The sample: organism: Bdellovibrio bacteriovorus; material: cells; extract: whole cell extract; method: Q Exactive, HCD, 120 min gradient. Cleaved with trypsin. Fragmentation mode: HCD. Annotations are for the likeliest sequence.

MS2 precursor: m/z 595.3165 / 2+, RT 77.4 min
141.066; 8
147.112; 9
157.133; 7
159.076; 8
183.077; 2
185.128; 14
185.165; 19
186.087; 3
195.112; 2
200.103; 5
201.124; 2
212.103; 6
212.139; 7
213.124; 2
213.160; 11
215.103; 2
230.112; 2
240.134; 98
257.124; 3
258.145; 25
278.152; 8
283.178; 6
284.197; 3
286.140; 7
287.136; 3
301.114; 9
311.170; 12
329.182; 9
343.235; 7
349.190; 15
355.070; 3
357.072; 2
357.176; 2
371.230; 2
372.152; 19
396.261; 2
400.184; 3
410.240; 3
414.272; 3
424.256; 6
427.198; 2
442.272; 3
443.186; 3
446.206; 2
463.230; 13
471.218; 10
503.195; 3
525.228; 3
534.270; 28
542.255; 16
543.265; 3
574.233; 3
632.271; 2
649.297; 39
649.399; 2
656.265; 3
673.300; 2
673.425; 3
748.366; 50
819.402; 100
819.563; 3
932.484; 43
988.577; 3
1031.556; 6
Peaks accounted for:
147.11	y1
278.15	y2
349.19	y3
463.23	y4
534.27	y5
649.30	y6
748.37	y7
819.40	y8
932.48	y9
1031.56	y10
159.08	b2
258.15	b3
371.23	b4
446.21	y4-NH3
632.27	y6-NH3
141.07	b2-H2O
240.13	b3-H2O
424.26	b5-H2O
343.24	a4
157.13	IA-CO internal
185.13	IA internal
185.17	VI-CO internal
186.09	AN internal
201.12	TV internal
213.16	VI internal
215.10	VD internal
257.12	ANA internal
284.20	VIA internal
286.14	AVD internal
301.11	DAN internal
357.18	AVDA internal
372.15	DANA internal
400.18	VDAN internal
Candidate: GTVIAVDANAMK
Estimated confidence: very high
Lower-ranked matches: none
Modifications: none
Elemental formula: C50H88N14O17S
Mass error: +1.0 ppm
Bonds covered: 10 of 11
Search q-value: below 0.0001
Protein: Large ribosomal subunit protein uL24 (rplX, Q6MPB7)
Taxon: Bdellovibrio bacteriovorus
Stretches of unproven order: G1-T2